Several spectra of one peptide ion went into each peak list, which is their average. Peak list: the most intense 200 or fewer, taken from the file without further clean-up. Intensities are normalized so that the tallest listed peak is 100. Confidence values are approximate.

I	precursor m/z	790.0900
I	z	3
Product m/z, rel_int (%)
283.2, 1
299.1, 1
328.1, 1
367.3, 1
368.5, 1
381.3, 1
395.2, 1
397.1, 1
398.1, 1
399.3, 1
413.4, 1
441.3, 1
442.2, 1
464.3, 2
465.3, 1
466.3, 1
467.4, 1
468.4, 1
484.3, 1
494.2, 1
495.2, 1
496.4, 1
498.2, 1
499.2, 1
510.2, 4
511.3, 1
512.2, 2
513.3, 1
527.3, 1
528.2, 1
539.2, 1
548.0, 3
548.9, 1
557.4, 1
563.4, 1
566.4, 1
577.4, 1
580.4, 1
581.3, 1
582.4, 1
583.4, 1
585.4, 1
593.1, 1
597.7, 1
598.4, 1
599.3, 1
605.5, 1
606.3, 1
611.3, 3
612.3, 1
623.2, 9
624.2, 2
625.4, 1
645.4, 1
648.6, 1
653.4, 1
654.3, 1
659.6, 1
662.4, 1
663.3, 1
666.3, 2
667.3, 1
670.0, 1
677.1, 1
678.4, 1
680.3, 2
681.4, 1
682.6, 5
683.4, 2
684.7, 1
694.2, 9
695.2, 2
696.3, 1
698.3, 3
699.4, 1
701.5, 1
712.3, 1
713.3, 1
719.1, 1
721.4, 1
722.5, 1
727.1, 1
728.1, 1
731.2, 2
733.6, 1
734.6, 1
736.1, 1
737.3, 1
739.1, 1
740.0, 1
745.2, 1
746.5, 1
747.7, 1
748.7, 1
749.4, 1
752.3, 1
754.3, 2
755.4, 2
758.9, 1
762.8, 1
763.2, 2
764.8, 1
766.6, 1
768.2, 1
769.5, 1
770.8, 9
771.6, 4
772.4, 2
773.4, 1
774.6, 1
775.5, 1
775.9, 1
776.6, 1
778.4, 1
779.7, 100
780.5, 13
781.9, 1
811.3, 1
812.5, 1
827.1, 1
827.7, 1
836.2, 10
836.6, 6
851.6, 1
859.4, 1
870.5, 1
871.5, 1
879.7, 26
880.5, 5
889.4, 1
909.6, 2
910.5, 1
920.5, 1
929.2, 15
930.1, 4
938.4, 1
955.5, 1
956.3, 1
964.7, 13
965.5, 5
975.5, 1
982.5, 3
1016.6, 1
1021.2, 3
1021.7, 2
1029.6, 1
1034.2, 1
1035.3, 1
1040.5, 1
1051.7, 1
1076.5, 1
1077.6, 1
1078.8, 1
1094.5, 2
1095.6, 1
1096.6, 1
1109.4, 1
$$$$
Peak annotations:
  779.7 y13++ or b15++
  879.7 y15++
  929.2 y16++
  964.7 y17++
  836.2 y14++
  694.2 b19+++
  682.6 y11++
  611.3 b6
  1021.2 y18++
  698.3 b7
  548.0 y8++
  512.2 b5
  612.3 b6 13C
  699.4 b7 13C
  513.3 b5 13C
Best hit: DVLLAVSIPPGPDQRPHQC[Carbamidomethyl]LR
How sure: 90%
Mods: carbamidomethylation on C19; Formula: C103H170N32O30S; Calculated monoisotopic mass: 2367.2481 Da; Bonds covered: 8 of 20; Protein match: Solute carrier family 22 member 12 (Slc22a12, Q3ZAV1); Protein positions: 70-90; Organism: Rattus norvegicus

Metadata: Material from Rattus norvegicus was analysed. Which fragmentation method? CID. Fragment tolerance: 0.5 m/z.